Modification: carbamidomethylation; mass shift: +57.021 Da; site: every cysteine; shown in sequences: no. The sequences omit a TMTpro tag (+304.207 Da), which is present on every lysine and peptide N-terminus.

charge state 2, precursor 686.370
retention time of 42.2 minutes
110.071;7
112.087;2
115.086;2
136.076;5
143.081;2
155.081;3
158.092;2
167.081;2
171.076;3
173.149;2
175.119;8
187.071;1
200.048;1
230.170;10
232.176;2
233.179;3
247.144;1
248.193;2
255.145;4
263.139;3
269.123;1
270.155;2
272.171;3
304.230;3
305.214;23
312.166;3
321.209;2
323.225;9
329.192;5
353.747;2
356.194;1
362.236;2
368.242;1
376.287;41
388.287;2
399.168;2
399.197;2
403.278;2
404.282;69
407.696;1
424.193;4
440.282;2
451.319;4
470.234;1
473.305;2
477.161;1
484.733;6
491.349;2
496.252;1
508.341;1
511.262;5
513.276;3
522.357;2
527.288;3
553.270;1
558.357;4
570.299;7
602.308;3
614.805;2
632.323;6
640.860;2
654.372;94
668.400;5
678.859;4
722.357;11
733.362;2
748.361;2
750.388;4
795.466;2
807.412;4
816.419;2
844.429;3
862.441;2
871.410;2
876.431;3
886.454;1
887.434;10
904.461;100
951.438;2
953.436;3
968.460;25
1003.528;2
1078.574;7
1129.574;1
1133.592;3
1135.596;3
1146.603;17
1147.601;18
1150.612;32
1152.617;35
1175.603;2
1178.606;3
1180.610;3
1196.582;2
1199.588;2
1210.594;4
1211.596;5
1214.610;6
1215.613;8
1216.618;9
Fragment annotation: 175.119 y1; 272.171 y2; 329.192 y3; 513.276 y5; 570.299 y6; 407.696 y8(2+); 871.410 y9; 968.460 y10; 484.733 y10(2+); 404.282 b1; 558.357 b3; 158.092 y1-NH3; 255.145 y2-NH3; 312.166 y3-NH3; 399.197 y4-NH3; 496.252 y5-NH3; 553.270 y6-NH3; 750.388 y8-CH4SO; 807.412 y9-CH4SO; 904.461 y10-CH4SO; 951.438 y10-NH3; 795.466 b6-CH4SO; 376.287 a1; 654.372 parent-CH4SO(2+); 399.168 PGPM(+15.99) internal; 112.087 imm(R-NH3); 305.214 whole tag
Call: VPGPM(+15.99)GPSGPR, probability 85%; else VPGP(+15.99)MGPSGPR, probability 10%
Modifications: oxidation on M5
Elemental formula: C53[13C]7H99N15[15N]2O17S
Theoretical neutral mass: 1370.7301 Da
Intensity explained: 56%
Backbone bonds with an ion: 8 of 10
Precursor neutral mass: 1370.725 Da
Residues the ladder does not order: P4-M5, P7-S8

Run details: Source species: Homo sapiens. The protease here was trypsin. Acquisition details: instrument Orbitrap Exploris 480, fragmentation HCD.